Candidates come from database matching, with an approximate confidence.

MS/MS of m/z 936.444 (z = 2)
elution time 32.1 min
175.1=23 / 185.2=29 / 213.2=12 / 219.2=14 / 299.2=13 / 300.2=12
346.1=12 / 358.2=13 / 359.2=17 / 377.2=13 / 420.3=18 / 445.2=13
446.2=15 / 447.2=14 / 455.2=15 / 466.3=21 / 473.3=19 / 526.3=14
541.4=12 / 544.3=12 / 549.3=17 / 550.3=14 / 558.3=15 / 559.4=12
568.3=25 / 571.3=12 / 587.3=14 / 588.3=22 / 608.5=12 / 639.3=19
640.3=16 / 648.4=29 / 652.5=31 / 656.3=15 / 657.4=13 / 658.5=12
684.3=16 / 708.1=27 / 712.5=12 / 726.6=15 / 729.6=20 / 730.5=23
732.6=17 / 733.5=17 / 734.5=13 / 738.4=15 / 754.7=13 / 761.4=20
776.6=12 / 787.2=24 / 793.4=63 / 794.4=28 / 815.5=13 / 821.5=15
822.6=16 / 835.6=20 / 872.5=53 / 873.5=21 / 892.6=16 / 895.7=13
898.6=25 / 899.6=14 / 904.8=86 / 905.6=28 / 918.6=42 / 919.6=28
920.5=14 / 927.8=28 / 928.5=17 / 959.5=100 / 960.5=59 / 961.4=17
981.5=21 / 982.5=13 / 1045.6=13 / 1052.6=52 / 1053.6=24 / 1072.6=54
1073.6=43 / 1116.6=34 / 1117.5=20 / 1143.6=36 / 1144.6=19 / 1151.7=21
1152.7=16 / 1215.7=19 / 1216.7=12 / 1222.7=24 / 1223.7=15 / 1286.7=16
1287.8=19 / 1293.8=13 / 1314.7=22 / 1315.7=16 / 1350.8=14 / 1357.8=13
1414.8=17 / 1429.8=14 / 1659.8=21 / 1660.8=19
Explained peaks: y(1) = 175.1, y(3) = 466.3, y(5) = 652.5, y(6) = 815.5, y(7) = 872.5, y(8) = 959.5, y(9) = 1072.6, y(10) = 1143.6, y(12) = 1314.7, y(13) = 1429.8, y(15) = 1659.8, b(2) = 213.2, b(5) = 558.3, a(2) = 185.2, a(6) = 587.3, prec-H2O++ = 927.8, y(7) isotope = 873.5, y(8) isotope = 960.5, y(9) isotope = 1073.6, y(10) isotope = 1144.6, y(12) isotope = 1315.7, y(15) isotope = 1660.8
ID: LVDDDGNALSGYSVQYR (prob. 99%)
Molecular formula: C80H122N22O30
Explained intensity: 31%
Order not shown by the fragments: L1-V2, G6-N7, S13-V14, Q15-Y16

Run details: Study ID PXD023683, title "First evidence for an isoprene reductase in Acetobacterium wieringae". Digestion: trypsin. The instrument in this experiment was Orbitrap Fusion Lumos; ions were fragmented by HCD. Fragments were measured at unit resolution, so match them within 0.5 m/z.